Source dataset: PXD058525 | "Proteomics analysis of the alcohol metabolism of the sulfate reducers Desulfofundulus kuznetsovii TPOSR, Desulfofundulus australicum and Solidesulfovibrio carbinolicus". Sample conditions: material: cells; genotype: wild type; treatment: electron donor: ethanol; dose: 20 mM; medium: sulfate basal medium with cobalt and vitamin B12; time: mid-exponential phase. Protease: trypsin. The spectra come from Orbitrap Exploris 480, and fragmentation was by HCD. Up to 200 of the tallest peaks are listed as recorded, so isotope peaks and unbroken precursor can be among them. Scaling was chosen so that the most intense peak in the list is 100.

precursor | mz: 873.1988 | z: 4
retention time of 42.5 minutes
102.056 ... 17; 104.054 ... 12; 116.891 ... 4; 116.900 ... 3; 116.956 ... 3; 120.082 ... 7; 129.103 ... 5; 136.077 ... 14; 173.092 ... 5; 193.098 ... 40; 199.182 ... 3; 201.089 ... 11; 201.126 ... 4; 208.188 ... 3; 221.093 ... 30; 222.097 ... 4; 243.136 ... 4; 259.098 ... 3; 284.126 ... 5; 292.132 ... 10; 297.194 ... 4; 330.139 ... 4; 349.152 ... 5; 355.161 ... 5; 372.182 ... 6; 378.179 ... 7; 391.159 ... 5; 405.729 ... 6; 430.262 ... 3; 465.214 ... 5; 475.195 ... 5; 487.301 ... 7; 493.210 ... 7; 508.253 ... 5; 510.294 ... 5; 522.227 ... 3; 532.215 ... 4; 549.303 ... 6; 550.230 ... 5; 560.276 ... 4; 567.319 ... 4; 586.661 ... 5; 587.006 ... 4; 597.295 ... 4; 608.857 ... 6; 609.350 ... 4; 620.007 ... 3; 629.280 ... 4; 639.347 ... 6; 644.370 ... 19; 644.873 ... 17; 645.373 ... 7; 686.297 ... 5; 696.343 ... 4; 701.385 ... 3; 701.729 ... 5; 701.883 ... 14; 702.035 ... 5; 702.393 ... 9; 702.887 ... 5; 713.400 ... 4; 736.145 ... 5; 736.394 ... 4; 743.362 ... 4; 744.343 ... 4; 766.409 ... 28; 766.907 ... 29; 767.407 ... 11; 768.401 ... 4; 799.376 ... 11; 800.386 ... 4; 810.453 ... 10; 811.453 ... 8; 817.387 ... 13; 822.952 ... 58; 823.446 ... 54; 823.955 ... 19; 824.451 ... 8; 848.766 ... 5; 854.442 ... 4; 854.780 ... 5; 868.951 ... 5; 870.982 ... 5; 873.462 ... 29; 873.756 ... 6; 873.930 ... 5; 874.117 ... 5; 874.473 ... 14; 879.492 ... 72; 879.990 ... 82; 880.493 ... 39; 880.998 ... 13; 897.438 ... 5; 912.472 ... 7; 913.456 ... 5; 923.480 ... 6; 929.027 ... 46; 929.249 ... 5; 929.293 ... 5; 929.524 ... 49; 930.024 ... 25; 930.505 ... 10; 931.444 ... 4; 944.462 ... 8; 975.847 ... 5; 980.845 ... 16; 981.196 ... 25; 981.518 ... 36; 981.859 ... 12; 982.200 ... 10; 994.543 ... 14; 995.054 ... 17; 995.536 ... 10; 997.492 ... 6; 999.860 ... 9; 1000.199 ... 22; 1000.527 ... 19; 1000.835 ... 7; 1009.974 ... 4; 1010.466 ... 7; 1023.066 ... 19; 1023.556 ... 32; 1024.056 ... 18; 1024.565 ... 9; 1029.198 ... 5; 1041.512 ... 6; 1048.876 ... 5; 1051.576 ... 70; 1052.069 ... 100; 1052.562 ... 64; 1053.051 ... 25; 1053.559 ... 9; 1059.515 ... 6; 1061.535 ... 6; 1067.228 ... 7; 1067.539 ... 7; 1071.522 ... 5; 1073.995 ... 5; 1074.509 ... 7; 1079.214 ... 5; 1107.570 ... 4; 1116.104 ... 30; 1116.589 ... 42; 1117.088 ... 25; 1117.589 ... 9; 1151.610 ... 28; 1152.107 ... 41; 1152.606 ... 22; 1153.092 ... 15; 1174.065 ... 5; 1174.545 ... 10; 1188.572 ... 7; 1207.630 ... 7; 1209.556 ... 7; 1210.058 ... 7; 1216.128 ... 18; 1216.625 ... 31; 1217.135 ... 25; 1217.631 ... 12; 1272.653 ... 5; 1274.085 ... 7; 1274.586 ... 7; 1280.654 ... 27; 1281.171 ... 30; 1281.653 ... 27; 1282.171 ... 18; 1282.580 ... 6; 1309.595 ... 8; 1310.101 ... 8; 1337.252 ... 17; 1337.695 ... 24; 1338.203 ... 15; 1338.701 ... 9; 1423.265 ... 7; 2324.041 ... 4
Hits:
1. GYAGGSGPGLLEEAEGGMVLIEDAHRLPPELAQR: 99%
Elemental formula: C151H241N43O50S
Mass error: +8.7 ppm
Matched intensity: 63%
Cleavages seen: 23 of 33
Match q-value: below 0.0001
From protein: Sigma-54-dependent Fis family transcriptional regulator (C3Y92_01215, A0A4P6HFK0)
Location: 266-299
Stretches of unproven order: G1-Y2, G5-S6, P8-L10, H25-L27, P29-E30, L31-R34
Marked peaks: imm E (102.056), imm M (104.054), imm Y (136.077), int. EA-CO (173.092), a2 (193.098), int. EA (201.089), b2 (221.093), b2 isotope (222.097), int. LE (243.136), b3 (292.132), b4 (349.152), int. LEE (372.182), y7++ (405.729), a6 (465.214), b6-H2O (475.195), y4 (487.301), b6 (493.210), int. PGLLE (510.294), b7-H2O (532.215), b7 (550.230), y15+++ (586.661), y10++ (608.857), b8-H2O (629.280), y11++ (644.370), y11++ isotope (644.873), y11++ 2nd isotope (645.373), b9-H2O (686.297), y19+++ (701.385), y12++ (701.883), y6 (713.400), y13++ (766.409), y13++ isotope (766.907), y13++ 2nd isotope (767.407), b10-H2O (799.376), b10-H2O isotope (800.386), y7 (810.453), y7 isotope (811.453), b10 (817.387), y14++ (822.952), y14++ isotope (823.446), y14++ 2nd isotope (823.955), y14++ 3rd isotope (824.451), parent-NH3++++ (868.951), y15-NH3++ (870.982), y15++ (879.492), y15++ isotope (879.990), y15++ 2nd isotope (880.493), y15++ 3rd isotope (880.998), b11-H2O (912.472), y16++ (929.027), y16++ isotope (929.524), y16++ 2nd isotope (930.024), y27+++ (980.845), y17++ (994.543), y28+++ (999.860), y28+++ isotope (1000.199), y28+++ 2nd isotope (1000.527), y18++ (1023.066), b12-H2O (1041.512), y19++ (1051.576), y19++ isotope (1052.069), y19++ 2nd isotope (1052.562), b12 (1059.515), y20-NH3++ (1107.570), y20++ (1116.104), y21++ (1151.610), y21++ isotope (1152.107), y21++ 2nd isotope (1152.606), b13 (1188.572), y22-NH3++ (1207.630), y22++ (1216.128), y22++ isotope (1216.625), y22++ 2nd isotope (1217.135), y22++ 3rd isotope (1217.631), y23++ (1280.654)